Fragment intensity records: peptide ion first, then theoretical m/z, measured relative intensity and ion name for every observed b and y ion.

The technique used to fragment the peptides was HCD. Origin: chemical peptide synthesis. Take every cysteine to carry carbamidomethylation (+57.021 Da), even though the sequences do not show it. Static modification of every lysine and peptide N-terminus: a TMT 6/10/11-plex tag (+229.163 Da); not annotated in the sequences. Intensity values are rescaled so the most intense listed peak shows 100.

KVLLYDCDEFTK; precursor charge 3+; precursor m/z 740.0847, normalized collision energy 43
294.218|42 b1(2+)
343.752|72 b2(2+)
376.276|51 y1
400.294|100 b3(2+)
456.836|37 b4(2+)
477.323|43 y2
538.368|6 b5(2+)
587.428|32 b1
595.881|29 b6(2+)
624.392|22 y3
675.896|3 b7(2+)
686.497|17 b2
733.410|19 b8(2+)
753.434|16 y4
797.931|2 b9(2+)
799.581|16 b3
868.461|6 y5
912.665|6 b4
1028.492|4 y6
1075.728|1 b5
1143.519|4 y7
1190.755|2 b6
1306.582|2 y8
1419.666|1 y9

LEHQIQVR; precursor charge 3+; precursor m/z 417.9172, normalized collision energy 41
175.119|36 y1
274.187|8 y2
305.182|4 b3(2+)
343.254|53 b1
369.211|7 b4(2+)
402.246|21 y3
472.297|100 b2
515.330|33 y4
609.356|20 b3
643.389|17 y5

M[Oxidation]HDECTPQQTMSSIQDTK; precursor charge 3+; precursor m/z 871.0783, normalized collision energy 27
376.276|26 y1
417.250|7 y5(2+)
477.323|55 y2
510.210|17 b6(2+)
592.350|64 y3
622.766|27 b8(2+)
686.795|38 b9(2+)
720.409|100 y4
737.319|47 b10(2+)
796.911|27 y12(2+)
833.493|37 y5
920.525|41 y6
1007.557|72 y7
1019.412|51 b6
1138.598|24 y8
1239.645|12 y9

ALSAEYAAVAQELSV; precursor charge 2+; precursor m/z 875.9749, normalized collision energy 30
205.118|10 y2
301.207|4 b1
318.202|4 y3
414.291|6 b2
447.245|3 y4
501.323|3 b3
572.361|4 b4
575.304|3 y5
646.341|3 y6
701.403|28 b5
864.466|25 b6
935.504|42 b7
1006.541|100 b8
1105.609|68 b9
1176.646|39 b10
1304.705|7 b11
1433.747|4 b12

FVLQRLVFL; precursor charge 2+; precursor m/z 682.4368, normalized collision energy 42
132.102|5 y1
279.170|28 y2
377.239|74 b1
378.239|7 y3
437.279|62 b5(2+)
476.307|100 b2
493.821|14 b6(2+)
543.355|15 b7(2+)
589.391|90 b3
616.889|6 b8(2+)
647.424|13 y5
717.450|37 b4
775.482|12 y6
888.567|17 y7
987.635|25 y8
1085.703|3 b7

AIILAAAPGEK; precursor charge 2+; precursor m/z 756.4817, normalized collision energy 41
301.207|98 b1
376.276|30 y1
414.291|100 b2
505.318|6 y2
527.375|67 b3
562.340|9 y3
640.460|41 b4
659.393|84 y4
711.497|34 b5
730.430|18 y5
782.534|20 b6
801.467|9 y6
853.571|6 b7
872.504|9 y7
985.588|5 y8
1098.672|2 y9

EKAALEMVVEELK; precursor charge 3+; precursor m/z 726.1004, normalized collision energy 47
358.739|11 b2(2+)
359.213|10 b1
376.276|44 y1
394.258|29 b3(2+)
429.776|71 b4(2+)
486.318|44 b5(2+)
489.360|24 y2
550.839|100 b6(2+)
616.360|23 b7(2+)
618.402|11 y3
665.894|5 b8(2+)
716.471|5 b2
747.445|11 y4
787.508|7 b3
846.513|7 y5
858.545|8 b4
945.582|5 y6
971.629|5 b5
1076.622|2 y7
1100.672|11 b6
1231.712|3 b7

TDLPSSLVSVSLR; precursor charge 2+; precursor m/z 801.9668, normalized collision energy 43
175.119|30 y1
288.203|5 y2
331.218|11 b1
375.235|5 y3
446.245|100 b2
474.303|3 y4
559.329|22 b3
561.336|4 y5
656.382|2 b4
660.404|3 y6
743.414|4 b5
773.488|1 y7
830.446|12 b6
860.520|2 y8
943.530|6 b7
947.552|2 y9
1042.598|2 b8
1044.605|15 y10
1129.630|1 b9
1157.689|14 y11
1272.716|2 y12

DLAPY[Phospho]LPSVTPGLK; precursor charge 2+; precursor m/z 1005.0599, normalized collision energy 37
345.197|47 b1
376.276|22 y1
458.281|58 b2
489.360|4 y2
529.318|100 b3
546.381|5 y3
626.371|4 b4
643.434|79 y4
744.482|24 y5
843.550|4 y6
869.401|7 b5
930.582|3 y7
982.485|8 b6
1027.635|26 y8
1140.719|3 y9
1480.801|9 y11
1551.839|1 y12